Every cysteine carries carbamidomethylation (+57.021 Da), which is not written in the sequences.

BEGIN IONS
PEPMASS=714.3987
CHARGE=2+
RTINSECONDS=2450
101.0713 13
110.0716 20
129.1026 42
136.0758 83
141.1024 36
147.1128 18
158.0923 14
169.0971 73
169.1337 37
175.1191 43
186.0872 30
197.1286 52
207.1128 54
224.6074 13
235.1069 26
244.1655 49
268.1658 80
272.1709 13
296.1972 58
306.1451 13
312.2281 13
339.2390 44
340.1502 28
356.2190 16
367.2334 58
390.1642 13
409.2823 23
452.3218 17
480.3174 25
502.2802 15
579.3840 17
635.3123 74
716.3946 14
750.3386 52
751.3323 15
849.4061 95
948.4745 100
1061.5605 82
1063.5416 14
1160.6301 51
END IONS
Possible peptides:
* APVVLVVDASSQSR (99%)
Modified residues: none; Formula: C61H106N18O21; Calculated mass: 1426.7780 Da; Precursor error: +3.4 ppm
Explained peaks: y1 (175.12), y6 (635.31), y7 (750.34), y8 (849.41), y9 (948.47), y10 (1061.56), y11 (1160.63), b2 (169.10), b3 (268.17), b4 (367.23), b5 (480.32), b6 (579.38), y1-NH3 (158.09), a2 (141.10), a4 (339.24), a5 (452.32), int PV-CO (169.13), int PV (197.13), int PVV (296.20), int VVL (312.23), int SSQS (390.16), int PVVL (409.28), immonium Q (101.07)

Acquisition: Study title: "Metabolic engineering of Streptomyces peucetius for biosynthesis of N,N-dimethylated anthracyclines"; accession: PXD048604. Sample: Streptomyces peucetius subsp. caesius. The proteins had been digested by trypsin. The peptide ions were fragmented by HCD; the mass spectrometer was Q Exactive HF.